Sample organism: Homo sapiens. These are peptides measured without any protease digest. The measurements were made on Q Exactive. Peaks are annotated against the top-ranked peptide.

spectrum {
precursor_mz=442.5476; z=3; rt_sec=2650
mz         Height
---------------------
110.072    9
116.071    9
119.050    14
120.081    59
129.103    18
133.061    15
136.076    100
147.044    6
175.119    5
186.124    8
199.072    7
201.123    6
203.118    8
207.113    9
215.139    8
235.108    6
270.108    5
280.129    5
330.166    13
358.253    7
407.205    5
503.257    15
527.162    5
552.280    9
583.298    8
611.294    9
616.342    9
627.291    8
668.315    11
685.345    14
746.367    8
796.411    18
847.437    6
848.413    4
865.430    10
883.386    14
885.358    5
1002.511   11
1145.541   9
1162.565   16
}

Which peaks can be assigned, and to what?
immonium Y 136.076; immonium F 120.081; y10 1162.565; y1 133.061; internal SF-CO 207.113; y5 552.280; y10-NH3 1145.541; internal GK 186.124; b5 627.291; internal SF 235.108; b3 407.205; y2 280.129

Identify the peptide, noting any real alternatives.
YSRYGFGKSFN
Match probability: 99%